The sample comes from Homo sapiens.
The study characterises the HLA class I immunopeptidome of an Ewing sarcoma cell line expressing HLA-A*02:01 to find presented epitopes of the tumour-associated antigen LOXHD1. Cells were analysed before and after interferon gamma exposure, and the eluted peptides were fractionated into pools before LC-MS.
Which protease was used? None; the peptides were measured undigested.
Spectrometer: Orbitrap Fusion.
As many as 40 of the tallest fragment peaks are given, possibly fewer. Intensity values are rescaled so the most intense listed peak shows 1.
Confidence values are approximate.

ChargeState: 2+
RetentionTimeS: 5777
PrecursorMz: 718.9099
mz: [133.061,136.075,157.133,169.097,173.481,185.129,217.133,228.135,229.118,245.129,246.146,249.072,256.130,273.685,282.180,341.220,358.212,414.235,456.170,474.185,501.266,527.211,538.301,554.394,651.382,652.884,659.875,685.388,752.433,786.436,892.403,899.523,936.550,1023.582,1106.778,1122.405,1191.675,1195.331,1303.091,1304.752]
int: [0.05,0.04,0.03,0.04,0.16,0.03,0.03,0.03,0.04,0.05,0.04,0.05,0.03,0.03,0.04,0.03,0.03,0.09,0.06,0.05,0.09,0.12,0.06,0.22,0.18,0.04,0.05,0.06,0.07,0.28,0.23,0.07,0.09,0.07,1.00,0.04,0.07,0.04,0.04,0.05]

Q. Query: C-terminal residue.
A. Asparagine, N.

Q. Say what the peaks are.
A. 133.06 (y1), 157.13 (a2), 185.13 (b2), 228.14 (y2-H2O), 229.12 (y2-NH3), 246.15 (y2), 256.13 (SPA internal), 282.18 (PAL internal), 414.24 (y4), 501.27 (y5), 538.30 (b6), 651.38 (b7), 685.39 (y7), 752.43 (b8), 786.44 (y8), 899.52 (y9), 936.55 (b10), 1023.58 (b11), 1191.68 (b13), 1304.75 (b14)

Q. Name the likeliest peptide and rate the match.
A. ALNPAALTALSPALN (confident)

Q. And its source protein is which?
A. Probable RNA-binding protein 23 (RBM23, Q86U06), residues 408 to 422.

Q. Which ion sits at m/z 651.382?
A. Ion: b7. m/z: 651.382. Corresponds to the first 7 residues (ALNPAAL), charge 1+.